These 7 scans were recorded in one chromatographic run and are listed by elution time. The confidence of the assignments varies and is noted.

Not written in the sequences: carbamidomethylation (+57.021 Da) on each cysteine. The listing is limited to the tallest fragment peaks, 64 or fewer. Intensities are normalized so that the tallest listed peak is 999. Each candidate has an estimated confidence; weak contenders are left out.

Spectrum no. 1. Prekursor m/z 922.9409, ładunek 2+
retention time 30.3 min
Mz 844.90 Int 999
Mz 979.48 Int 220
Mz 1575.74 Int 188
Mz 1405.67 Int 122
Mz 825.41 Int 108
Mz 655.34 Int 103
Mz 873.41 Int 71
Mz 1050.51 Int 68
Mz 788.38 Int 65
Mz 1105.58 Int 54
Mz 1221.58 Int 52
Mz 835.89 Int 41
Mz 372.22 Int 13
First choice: VGP(ox)P(ox)GPSGNAGPP(ox)GP(ox)P(ox)GPAGK
ID confidence: 0.60
Other candidates: VGP(ox)P(ox)GPSGNAGPP(ox)GPP(ox)GP(ox)AGK, 0.10
The site of the modification is ambiguous.
Fragment assignments (top candidate):
- y4+, 372.22
- y7+, 655.34
- y18++, 788.38
- y9+, 825.41
- y19-H2O++, 835.89
- y19++, 844.90
- y20++, 873.41
- y11+, 979.48
- y12+, 1050.51
- y14+, 1221.58
- y16+, 1405.67
- y18+, 1575.74

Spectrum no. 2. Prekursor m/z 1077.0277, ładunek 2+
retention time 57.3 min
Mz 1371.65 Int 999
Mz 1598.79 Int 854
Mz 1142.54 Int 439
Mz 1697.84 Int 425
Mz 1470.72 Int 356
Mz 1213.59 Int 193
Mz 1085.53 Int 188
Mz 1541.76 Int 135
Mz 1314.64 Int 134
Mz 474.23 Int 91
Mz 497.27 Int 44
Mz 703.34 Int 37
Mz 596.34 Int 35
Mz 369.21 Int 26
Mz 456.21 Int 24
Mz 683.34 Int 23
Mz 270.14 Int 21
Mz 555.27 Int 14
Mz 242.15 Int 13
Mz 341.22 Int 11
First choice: GEP(ox)GVVGAVGTAGP(ox)SGPSGLP(ox)GER
ID confidence: 0.20
Other candidates: GEP(ox)GVVGAVGTAGPSGP(ox)SGLP(ox)GER, 0.20
The site of the modification is ambiguous.
Fragment assignments (top candidate):
- P(ox)GV internal, 270.14
- P(ox)GVV internal, 369.21
- b5+, 456.21
- y4+, 474.23
- P(ox)GVVGA internal, 497.27
- b6+, 555.27
- b8+, 683.34
- y11+, 1085.53
- y12+, 1142.54
- y13+, 1213.59
- y14+, 1314.64
- y15+, 1371.65
- y16+, 1470.72
- y17+, 1541.76
- y18+, 1598.79
- y19+, 1697.84

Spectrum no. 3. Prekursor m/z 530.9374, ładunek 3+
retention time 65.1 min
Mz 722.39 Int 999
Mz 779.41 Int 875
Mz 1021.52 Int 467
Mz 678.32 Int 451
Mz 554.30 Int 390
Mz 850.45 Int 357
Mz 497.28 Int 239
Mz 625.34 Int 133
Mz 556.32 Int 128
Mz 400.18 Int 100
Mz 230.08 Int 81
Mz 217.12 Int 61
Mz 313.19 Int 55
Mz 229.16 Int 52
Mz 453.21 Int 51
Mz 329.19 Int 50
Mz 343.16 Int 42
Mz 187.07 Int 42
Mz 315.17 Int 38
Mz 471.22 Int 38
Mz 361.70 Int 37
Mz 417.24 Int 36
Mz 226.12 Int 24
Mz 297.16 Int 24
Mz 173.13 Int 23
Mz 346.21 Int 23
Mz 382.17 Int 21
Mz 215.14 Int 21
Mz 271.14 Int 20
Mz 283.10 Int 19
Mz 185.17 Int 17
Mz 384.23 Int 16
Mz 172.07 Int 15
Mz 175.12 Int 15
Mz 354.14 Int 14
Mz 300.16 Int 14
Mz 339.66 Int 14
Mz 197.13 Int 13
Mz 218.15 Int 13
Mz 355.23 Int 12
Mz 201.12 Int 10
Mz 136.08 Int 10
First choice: (carb)-GEIGAVGNAGPAGPAGPR
ID confidence: 0.50
Fragment assignments:
- GN internal, 172.07
- y1+, 175.12
- AGP internal, 226.12
- b2+, 230.08
- VGN internal, 271.14
- AGPA internal, 297.16
- EIG internal, 300.16
- a3+, 315.17
- b3+, 343.16
- y8++, 361.70
- b4-H2O+, 382.17
- b4+, 400.18
- b5-H2O+, 453.21
- b5+, 471.22
- y5+, 497.28
- y6+, 554.30
- y7+, 625.34
- y8+, 722.39
- y9+, 779.41
- y10+, 850.45
- y12+, 1021.52

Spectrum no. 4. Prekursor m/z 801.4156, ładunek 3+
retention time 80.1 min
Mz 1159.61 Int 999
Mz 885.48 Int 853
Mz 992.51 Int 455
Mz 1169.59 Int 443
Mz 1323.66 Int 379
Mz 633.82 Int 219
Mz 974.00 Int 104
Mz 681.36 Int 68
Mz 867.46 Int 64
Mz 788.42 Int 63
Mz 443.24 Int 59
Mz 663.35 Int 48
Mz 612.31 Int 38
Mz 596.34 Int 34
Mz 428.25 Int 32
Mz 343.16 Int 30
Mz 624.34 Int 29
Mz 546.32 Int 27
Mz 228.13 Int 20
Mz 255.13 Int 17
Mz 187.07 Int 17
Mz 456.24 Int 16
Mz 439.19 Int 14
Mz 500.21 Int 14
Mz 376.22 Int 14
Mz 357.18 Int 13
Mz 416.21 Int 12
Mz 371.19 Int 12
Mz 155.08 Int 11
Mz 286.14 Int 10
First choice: GEVGLP(ox)GLSGPVGPP(ox)GNPGANGLTGAK
ID confidence: 0.30
Other candidates: GEVGLPGLSGP(ox)VGPP(ox)GNPGANGLTGAK, 0.05
The site of the modification is ambiguous.
Fragment assignments (top candidate):
- GP internal, 155.08
- b2+, 187.07
- b3+, 286.14
- b4+, 343.16
- P(ox)GLS internal, 371.19
- y4+, 376.22
- a5+, 428.25
- P(ox)GNPG internal, 439.19
- y10++, 443.24
- b5+, 456.24
- y6+, 546.32
- y14++, 633.82
- y9+, 788.42
- y10-H2O+, 867.46
- y10+, 885.48
- y22++, 974.00
- y13+, 1169.59
- y15+, 1323.66

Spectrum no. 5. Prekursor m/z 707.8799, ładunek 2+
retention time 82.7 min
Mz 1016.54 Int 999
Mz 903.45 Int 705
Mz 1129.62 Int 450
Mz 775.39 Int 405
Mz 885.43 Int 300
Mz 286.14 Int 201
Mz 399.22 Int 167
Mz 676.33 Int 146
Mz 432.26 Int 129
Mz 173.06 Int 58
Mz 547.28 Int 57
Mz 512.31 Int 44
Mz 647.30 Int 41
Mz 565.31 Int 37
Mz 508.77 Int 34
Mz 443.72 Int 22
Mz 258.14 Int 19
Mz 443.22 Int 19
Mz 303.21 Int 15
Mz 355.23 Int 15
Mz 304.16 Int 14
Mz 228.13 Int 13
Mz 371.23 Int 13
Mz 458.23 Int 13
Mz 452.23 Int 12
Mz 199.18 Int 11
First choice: (carb)-EILLQVEDERK
ID confidence: 0.90
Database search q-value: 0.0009
Taxon: Homo sapiens
Fragment assignments:
- b1+, 173.06
- QV internal, 228.13
- a2+, 258.14
- b2+, 286.14
- y2+, 303.21
- LLQ internal, 355.23
- a3+, 371.23
- b3+, 399.22
- y3+, 432.26
- y7-H2O++, 443.22
- y7-NH3++, 443.72
- y7++, 452.23
- y8++, 508.77
- b4+, 512.31
- y4+, 547.28
- y9++, 565.31
- y5+, 676.33
- y6+, 775.39
- y7-H2O+, 885.43
- y7+, 903.45
- y8+, 1016.54
- y9+, 1129.62

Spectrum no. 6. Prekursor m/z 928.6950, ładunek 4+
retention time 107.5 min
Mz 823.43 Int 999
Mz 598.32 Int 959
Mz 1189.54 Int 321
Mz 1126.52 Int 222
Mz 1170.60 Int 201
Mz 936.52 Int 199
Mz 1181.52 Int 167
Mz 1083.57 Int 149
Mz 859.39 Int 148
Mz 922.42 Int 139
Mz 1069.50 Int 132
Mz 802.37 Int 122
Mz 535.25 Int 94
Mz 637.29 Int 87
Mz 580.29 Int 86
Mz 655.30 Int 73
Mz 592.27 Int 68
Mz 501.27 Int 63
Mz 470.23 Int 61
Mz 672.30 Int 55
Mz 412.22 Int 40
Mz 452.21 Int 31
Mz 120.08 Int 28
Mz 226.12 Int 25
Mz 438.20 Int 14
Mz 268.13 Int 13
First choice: TGDAGPVGPP(ox)GP(ox)PGP(ox)P(ox)GPPGPPSAGFDFSFLPQPPQEK
ID confidence: 0.10
Other candidates: TGDAGPVGP(ox)PGPP(ox)GP(ox)P(ox)GPPGPPSAGFDFSFLPQPPQEK, 0.10; TGDAGPVGP(ox)PGP(ox)PGPP(ox)GPP(ox)GPPSAGFDFSFLPQPPQEK, 0.10
The site of the modification is ambiguous.
Fragment assignments (top candidate):
- immonium F, 120.08
- PQ internal, 226.12
- GPP(ox) internal, 268.13
- y7++, 412.22
- PPQE internal, 452.21
- y4+, 501.27
- PP(ox)GP(ox)PG internal, 535.25
- y5+, 598.32
- b8-H2O+, 637.29
- b8+, 655.30
- y7+, 823.43
- b11+, 922.42
- y8+, 936.52
- y9+, 1083.57
- y10+, 1170.60
- b14+, 1189.54

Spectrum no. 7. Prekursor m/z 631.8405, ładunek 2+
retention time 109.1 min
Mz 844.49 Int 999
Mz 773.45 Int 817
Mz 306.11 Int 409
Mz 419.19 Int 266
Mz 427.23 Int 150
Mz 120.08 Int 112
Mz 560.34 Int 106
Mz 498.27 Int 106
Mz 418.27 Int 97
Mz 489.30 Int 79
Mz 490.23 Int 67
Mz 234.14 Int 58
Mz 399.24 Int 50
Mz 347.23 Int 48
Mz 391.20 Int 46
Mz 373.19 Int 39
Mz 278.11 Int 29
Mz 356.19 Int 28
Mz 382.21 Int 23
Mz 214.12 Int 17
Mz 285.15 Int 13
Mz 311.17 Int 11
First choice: (carb)-DFLAGGVAAAISK
ID confidence: 0.85
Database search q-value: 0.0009
Taxon: Homo sapiens
Fragment assignments:
- immonium F, 120.08
- GGV internal, 214.12
- y2+, 234.14
- a2+, 278.11
- AGGV internal, 285.15
- b2+, 306.11
- y3+, 347.23
- a3+, 391.20
- y4+, 418.27
- b3+, 419.19
- y5+, 489.30
- b4+, 490.23
- y6+, 560.34
- y9+, 773.45
- y10+, 844.49

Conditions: Taxonomy: Homo sapiens. Conditions of this sample: clinical group: ovarian cancer metastasis; extract: ECM enrichment, urea solubilization, trypsin digest. The peptides result from digestion with trypsin. The mass spectrometer used for acquisition was Q Exactive.